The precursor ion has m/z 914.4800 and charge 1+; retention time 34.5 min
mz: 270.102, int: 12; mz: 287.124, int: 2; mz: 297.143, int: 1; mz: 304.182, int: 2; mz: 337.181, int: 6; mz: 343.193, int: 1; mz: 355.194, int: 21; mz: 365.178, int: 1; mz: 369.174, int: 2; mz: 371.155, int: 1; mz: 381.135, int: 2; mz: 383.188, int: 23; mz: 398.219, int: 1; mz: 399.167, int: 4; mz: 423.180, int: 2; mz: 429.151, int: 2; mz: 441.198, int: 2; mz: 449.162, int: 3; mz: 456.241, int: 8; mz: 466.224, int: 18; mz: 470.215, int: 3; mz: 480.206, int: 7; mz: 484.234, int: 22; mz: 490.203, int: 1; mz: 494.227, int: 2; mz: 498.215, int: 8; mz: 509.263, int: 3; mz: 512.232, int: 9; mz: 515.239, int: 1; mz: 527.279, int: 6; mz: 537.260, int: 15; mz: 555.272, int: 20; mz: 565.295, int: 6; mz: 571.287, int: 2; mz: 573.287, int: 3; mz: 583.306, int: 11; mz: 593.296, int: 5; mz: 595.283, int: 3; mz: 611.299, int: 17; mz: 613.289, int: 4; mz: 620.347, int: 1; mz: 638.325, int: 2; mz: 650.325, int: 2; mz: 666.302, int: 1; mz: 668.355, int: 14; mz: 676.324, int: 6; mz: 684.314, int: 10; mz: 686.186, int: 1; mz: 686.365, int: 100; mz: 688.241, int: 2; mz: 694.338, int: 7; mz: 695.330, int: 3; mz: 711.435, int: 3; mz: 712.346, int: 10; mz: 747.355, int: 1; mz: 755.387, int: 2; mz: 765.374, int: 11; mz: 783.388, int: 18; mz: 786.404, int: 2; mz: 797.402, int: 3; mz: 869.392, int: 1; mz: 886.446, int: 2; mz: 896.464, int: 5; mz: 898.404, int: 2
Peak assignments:
| m/z | ion |
|---|---|
| 304.182 | y3 +TAI |
| 686.365 | y7 |
| 441.198 | b4 |
| 498.215 | b5 +G |
| 611.299 | b6 +I |
| 712.346 | b7 +T |
| 783.388 | b8 +A |
| 668.355 | y7-H2O |
| 423.180 | b4-H2O |
| 480.206 | b5-H2O |
| 593.296 | b6-H2O |
| 694.338 | b7-H2O |
| 765.374 | b8-H2O |
| 470.215 | a5 |
| 583.306 | a6 |
| 755.387 | a8 |
| 896.464 | prec-H2O |
| 270.102 | internal-PDG |
| 343.193 | internal-GITA |
| 369.174 | internal-VPDG |
| 383.188 | internal-PDGI |
| 484.234 | internal-PDGIT |
| 555.272 | internal-PDGITA |
| 695.330 | b7-H2O iso1 |
Best match: EVPDGITAI
Probability: 0.99
Mods: none
Backbone bonds with an ion: 6 of 8
Protein's organism: Homo sapiens
Order not shown by the fragments: E1-V2, P3-D4

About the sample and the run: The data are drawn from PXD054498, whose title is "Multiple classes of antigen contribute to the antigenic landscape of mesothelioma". organism=Homo sapiens. Conditions of this sample: material: pleural effusion cells; clinical group: epithelioid malignant pleural mesothelioma; extract: HLA class I peptides (W6/32 immunoprecipitation). Enzyme: none (no digestion step). The instrument was Bruker Daltonics timsTOF series.